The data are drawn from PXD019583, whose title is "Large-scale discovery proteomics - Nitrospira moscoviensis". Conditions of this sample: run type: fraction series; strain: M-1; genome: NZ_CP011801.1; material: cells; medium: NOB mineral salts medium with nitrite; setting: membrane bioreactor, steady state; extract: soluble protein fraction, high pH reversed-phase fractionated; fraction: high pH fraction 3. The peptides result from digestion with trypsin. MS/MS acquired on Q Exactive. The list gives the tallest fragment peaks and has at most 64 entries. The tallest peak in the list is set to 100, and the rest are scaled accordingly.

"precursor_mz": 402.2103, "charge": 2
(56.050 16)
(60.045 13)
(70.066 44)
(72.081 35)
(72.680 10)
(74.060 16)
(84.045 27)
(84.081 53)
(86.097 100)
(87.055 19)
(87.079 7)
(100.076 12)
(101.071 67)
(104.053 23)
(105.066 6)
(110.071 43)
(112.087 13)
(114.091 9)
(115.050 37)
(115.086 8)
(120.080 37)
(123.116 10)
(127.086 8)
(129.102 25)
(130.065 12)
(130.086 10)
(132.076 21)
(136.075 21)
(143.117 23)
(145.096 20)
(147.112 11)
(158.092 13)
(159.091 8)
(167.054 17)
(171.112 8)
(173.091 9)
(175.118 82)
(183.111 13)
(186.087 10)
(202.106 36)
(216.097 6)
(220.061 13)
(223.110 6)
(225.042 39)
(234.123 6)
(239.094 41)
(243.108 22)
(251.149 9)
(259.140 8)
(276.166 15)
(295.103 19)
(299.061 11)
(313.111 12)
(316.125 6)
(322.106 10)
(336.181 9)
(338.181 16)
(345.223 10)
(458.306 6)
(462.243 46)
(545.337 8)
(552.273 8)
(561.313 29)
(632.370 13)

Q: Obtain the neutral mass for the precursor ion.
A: Neutral mass: 802.406 Da; formula: (m/z − 1.00728) × 2.

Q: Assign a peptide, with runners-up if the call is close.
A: GGQVWTR
ID confidence: 0.98

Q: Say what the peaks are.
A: 175.118 y1 | 101.071 imm. Q | 462.243 y3 | 115.050 b2 | 72.081 imm. V | 561.313 y4 | 84.045 imm. Q-NH3 | 243.108 b3 | 87.055 a2 | 74.060 imm. T | 276.166 y2 | 112.087 imm. R-NH3 | 158.092 y1-NH3 | 336.181 y5-H2O++ | 259.140 y2-NH3 | 159.091 imm. W